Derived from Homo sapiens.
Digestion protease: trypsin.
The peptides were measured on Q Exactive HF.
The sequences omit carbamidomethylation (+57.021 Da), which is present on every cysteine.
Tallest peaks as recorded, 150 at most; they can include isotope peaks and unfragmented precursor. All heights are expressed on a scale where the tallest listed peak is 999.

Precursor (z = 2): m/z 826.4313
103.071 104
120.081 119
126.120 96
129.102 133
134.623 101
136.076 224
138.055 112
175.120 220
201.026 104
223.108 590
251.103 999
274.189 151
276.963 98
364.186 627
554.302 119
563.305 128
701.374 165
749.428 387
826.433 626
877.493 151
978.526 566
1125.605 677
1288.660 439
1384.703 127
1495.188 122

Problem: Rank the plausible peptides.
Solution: SYLYFTQFKAEVR
Confidence: confident

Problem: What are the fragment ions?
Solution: 120.081 [F immonium], 136.076 [Y immonium], 175.120 [y1], 223.108 [a2], 251.103 [b2], 274.189 [y2], 364.186 [b3], 554.302 [y9-H2O++], 563.305 [y9++], 701.374 [y11++], 749.428 [y6], 877.493 [y7], 978.526 [y8], 1125.605 [y9], 1288.660 [y10], 1384.703 [y11-NH3]

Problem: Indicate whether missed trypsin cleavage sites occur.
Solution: 1, after K9.

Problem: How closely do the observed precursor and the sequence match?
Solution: Calculation gives m/z 826.4276, hence an error of +4.5 ppm.